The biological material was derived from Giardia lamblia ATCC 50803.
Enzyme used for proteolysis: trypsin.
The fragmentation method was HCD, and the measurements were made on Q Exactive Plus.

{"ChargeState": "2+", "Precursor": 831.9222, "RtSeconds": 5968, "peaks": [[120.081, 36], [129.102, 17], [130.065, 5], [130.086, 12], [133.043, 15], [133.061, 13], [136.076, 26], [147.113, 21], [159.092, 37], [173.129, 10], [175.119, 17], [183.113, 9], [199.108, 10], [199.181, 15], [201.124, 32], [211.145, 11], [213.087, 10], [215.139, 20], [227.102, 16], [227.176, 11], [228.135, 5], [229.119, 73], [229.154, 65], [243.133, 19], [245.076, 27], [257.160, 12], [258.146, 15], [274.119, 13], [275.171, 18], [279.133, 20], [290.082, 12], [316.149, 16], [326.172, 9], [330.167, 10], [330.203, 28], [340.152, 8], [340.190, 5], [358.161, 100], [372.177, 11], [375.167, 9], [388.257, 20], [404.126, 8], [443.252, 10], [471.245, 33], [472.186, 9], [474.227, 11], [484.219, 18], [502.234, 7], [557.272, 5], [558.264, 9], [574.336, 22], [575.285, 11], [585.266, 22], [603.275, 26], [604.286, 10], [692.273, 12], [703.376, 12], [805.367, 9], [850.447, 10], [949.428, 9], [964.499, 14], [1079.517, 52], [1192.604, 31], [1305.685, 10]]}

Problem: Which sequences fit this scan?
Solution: IDELIDNFEWIQK (near certain, 99%)

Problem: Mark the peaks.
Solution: 120.081 imm. F, 129.102 y1-H2O, 130.086 y1-NH3, 147.113 y1, 159.092 imm. W, 199.181 internal-LI-CO, 201.124 a2, 215.139 internal-EL-CO, 227.176 internal-LI, 229.119 b2, 243.133 internal-EL, 245.076 internal-DE, 257.160 y2-H2O, 258.146 y2-NH3, 275.171 y2, 330.167 a3, 340.152 b3-H2O, 358.161 b3, 388.257 y3, 443.252 a4, 471.245 b4, 557.272 internal-EWIQ, 574.336 y4, 703.376 y5, 850.447 y6, 1079.517 y8, 1192.604 y9, 1305.685 y10

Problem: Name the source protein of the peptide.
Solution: Uncharacterized protein (GL50803_0014045, A8BMB7, Giardia intestinalis), residues 25 to 37.

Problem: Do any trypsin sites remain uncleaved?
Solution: Count: 0.

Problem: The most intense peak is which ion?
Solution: The signal at m/z 358.161 corresponds to b3, namely the first 3 residues (IDE), charge 1+.

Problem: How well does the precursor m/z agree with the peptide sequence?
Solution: The calculated m/z is 831.9223, so the error is -0.1 ppm.